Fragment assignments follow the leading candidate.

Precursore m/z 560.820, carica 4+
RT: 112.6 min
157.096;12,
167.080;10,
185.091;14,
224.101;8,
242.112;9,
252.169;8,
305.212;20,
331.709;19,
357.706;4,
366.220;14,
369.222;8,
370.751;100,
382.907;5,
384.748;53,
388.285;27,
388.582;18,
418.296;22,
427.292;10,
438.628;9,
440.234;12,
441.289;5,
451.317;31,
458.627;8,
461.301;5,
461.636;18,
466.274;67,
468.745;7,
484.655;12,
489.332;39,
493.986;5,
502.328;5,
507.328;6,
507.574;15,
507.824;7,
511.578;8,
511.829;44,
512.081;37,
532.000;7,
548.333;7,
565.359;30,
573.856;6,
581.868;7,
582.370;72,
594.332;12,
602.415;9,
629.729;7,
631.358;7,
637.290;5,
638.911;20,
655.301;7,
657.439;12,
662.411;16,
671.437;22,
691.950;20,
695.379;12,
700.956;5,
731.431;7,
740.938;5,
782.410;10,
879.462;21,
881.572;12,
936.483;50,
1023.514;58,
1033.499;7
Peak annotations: 451.317: y1; 565.359: y2; 662.411: y3; 331.709: y3^2+; 631.358: y5^2+; 418.296: b1; 489.332: b2; 602.415: b3; 548.333: y2-NH3; 731.431: y4-H3PO4; 366.220: y4-H3PO4^2+; 582.370: y5-H3PO4^2+; 638.911: y6-H3PO4^2+; 671.437: b4-H3PO4; 881.572: b6-H3PO4; 657.439: b7-H3PO4^2+; 740.938: b8-H3PO4^2+; 305.212: whole tag
Proposed peptides:
#1 (+304.21)-IAIS(+79.97)PLK(+304.21)S(+79.97)PNK(+304.21)	high
Chemical formula: C77[13C]21H171N17[15N]6O30P2 | Share of listed intensity explained: 32% | Bond coverage: 7 of 10 | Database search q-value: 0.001 | Precursor neutral mass: 2239.251 Da

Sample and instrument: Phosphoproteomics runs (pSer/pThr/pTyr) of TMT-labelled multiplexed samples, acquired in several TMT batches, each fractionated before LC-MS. The sample: fraction: 7. Protease for the digest: trypsin. For these spectra the fragmentation method was HCD.